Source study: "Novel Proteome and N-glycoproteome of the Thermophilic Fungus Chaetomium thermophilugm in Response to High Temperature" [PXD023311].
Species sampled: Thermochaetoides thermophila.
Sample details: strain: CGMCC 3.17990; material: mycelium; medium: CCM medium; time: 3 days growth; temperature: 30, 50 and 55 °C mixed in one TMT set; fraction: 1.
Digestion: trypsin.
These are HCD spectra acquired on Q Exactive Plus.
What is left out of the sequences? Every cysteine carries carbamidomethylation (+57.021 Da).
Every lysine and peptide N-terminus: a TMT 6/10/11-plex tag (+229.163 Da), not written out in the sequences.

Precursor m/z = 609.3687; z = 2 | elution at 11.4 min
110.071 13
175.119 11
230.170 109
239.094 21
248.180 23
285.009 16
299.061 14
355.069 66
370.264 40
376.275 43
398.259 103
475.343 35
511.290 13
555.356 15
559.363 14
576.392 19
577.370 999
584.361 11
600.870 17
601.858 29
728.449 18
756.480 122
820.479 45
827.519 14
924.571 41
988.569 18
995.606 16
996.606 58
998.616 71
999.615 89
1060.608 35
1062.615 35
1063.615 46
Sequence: PAPM[Oxidation]TVK
Match confidence: favoured
Other candidates: -
Precursor neutral mass: 1216.723 Da
Assignments: 577.370 -> precursor-CH4SO^2+ | 756.480 -> y5-CH4SO | 230.170 -> tag ion | 398.259 -> b2 | 820.479 -> y5 | 376.275 -> y1 | 370.264 -> a2 | 475.343 -> y2 | 576.392 -> y3 | 827.519 -> y6-CH4SO | 559.363 -> y3-NH3